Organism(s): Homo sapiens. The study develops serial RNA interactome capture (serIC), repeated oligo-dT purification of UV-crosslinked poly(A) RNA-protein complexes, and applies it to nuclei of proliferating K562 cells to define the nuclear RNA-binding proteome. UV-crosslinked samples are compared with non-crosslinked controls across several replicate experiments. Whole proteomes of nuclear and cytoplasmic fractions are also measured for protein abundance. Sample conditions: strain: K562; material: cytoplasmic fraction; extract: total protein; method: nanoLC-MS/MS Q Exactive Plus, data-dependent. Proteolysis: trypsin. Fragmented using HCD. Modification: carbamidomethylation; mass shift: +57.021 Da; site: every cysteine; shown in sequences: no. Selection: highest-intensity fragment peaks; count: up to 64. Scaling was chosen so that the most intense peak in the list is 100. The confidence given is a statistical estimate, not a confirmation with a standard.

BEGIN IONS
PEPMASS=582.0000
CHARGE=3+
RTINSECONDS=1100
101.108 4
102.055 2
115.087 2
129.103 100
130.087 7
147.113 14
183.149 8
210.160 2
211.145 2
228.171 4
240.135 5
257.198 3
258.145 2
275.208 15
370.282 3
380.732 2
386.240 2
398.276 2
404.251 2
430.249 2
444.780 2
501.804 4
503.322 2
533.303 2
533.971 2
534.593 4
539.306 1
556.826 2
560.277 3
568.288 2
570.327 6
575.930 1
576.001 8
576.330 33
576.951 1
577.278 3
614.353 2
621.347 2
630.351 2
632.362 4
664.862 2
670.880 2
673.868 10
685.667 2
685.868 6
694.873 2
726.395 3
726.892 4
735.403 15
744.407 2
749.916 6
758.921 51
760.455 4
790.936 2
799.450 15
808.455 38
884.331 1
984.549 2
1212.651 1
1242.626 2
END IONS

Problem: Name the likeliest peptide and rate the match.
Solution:
1. KVGISQENKKEVEKK	good

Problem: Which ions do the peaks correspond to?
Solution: 101.11 = a1, 102.06 = immonium E, 129.10 = y1-H2O, 130.09 = y1-NH3, 147.11 = y1, 210.16 = b2-H2O, 211.15 = b2-NH3, 228.17 = b2, 240.14 = KE-H2O internal, 257.20 = a3, 258.15 = KE internal, 275.21 = y2, 370.28 = a4, 380.73 = y6 2+, 386.24 = y3-H2O, 398.28 = b4, 404.25 = y3, 444.78 = y7 2+, 501.80 = y8 2+, 503.32 = y4, 539.31 = y14 3+, 556.83 = b10 2+, 576.00 = p-H2O 3+, 576.33 = p-NH3 3+, 614.35 = y5-H2O, 621.35 = b11 2+, 630.35 = y10 2+, 632.36 = y5, 664.86 = y11-H2O 2+, 670.88 = b12 2+, 673.87 = y11 2+, 726.40 = b13-H2O 2+, 726.89 = b13-NH3 2+, 735.40 = b13 2+, 749.92 = y13-H2O 2+, 758.92 = y13 2+, 760.46 = y6, 790.94 = b14-NH3 2+, 799.45 = b14 2+, 808.46 = y14 2+, 984.55 = b9